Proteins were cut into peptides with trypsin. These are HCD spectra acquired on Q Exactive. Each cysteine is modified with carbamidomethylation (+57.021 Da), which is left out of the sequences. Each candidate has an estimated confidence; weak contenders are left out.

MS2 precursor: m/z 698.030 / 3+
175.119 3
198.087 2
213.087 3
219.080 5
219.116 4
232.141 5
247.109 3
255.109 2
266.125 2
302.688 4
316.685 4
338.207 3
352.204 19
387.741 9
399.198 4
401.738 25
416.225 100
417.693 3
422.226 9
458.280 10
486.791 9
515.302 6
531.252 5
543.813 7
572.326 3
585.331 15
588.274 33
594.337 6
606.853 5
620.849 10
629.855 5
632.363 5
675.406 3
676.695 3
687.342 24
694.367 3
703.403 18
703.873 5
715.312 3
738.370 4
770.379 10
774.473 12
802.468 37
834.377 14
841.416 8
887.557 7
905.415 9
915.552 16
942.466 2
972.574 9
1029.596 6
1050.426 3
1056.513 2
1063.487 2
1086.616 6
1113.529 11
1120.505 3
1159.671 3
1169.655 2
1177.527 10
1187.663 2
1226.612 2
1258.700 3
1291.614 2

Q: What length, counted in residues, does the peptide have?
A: The peptide has 22 residues.

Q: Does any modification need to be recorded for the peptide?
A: Yep: oxidation on M15.

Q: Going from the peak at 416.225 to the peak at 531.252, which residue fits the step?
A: The spacing of 115.027 matches aspartate (D), whose residue mass is 115.027.

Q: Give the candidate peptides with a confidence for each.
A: AGHRPIAVLGGGTAM(+15.99)VGDPSGR - secure

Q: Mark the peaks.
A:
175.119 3 y_1
198.087 2 ?
213.087 3 int DP
219.080 5 int AM(+15.99)
219.116 4 int M(+15.99)V-CO
232.141 5 y_2
247.109 3 int M(+15.99)V
255.109 2 ?
266.125 2 b_3
302.688 4 ?
316.685 4 b_6^2
338.207 3 ?
352.204 19 b_7^2
387.741 9 ?
399.198 4 y_4-NH3
401.738 25 b_8^2
416.225 100 y_4
417.693 3 y_8^2
422.226 9 b_4
458.280 10 b_9^2
486.791 9 b_10^2
515.302 6 b_11^2
531.252 5 y_5
543.813 7 b_12^2
572.326 3 ?
585.331 15 b_13-H2O^2
588.274 33 y_6
594.337 6 b_13^2
606.853 5 ?
620.849 10 b_14-H2O^2
629.855 5 b_14^2
632.363 5 b_6
675.406 3 a_7
676.695 3 precursor-CH4SO^3
687.342 24 y_7
694.367 3 b_15-H2O^2
703.403 18 b_7
703.873 5 ?
715.312 3 ?
738.370 4 ?
770.379 10 y_8-CH4SO
774.473 12 a_8
802.468 37 b_8
834.377 14 y_8
841.416 8 y_9-CH4SO
887.557 7 a_9
905.415 9 y_9
915.552 16 b_9
942.466 2 y_10-CH4SO
972.574 9 b_10
1029.596 6 b_11
1050.426 3 ?
1056.513 2 y_12-CH4SO
1063.487 2 y_11
1086.616 6 b_12
1113.529 11 y_13-CH4SO
1120.505 3 y_12
1159.671 3 a_13
1169.655 2 b_13-H2O
1177.527 10 y_13
1187.663 2 b_13
1226.612 2 y_14-CH4SO
1258.700 3 b_14
1291.614 2 ?

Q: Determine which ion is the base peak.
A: m/z 416.225 is assigned as y_4, that is, the last 4 residues (PSGR), charge 1+.

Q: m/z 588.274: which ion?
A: m/z 588.274 is y_6: the last 6 residues (GDPSGR), charge 1+.

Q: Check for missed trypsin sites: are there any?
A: Missed sites: 0.